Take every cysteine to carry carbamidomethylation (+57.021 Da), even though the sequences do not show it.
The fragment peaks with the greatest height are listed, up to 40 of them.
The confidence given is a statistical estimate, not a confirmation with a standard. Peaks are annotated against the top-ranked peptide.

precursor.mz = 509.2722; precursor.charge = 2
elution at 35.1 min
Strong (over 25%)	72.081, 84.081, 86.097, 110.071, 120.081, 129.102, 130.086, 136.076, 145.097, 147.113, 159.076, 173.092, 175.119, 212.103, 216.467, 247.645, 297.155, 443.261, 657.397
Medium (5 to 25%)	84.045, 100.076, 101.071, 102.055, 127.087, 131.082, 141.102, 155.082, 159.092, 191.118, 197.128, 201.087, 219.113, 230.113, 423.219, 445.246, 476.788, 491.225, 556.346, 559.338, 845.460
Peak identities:
| m/z | ion |
|---|---|
| 84.045 | Imm-Q-NH3 |
| 84.081 | Imm-K-NH3 |
| 86.097 | Imm-L/I |
| 101.071 | Imm-Q |
| 129.102 | y1-H2O |
| 130.086 | y1-NH3 |
| 145.097 | a2 |
| 147.113 | y1 |
| 155.082 | b2-H2O |
| 173.092 | b2 |
| 212.103 | b3-H2O |
| 230.113 | b3 |
| 297.155 | internal PAQ |
| 443.261 | y4 |
| 556.346 | y5 |
| 657.397 | y6 |
| 845.460 | y8 |
Putative IDs:
  ATGMTLPAQK, probability 99%
PTMs: none
Precursor mass error: -2.6 ppm
Cleavages seen: 6 of 9
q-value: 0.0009
Protein match: Antiviral innate immune response receptor RIG-I (Rigi, Q6Q899)
Position in protein: 671-680
Residues the ladder does not order: A1-T2, P7-Q9

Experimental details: The sample analysed here came from Mus musculus. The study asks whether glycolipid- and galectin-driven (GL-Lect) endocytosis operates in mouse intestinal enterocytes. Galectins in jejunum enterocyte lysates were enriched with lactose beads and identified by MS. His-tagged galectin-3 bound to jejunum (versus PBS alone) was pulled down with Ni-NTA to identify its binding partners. The sample: strain: C57BL/6; material: jejunum enterocytes. Proteolysis was carried out with trypsin. Peptides were fragmented with HCD.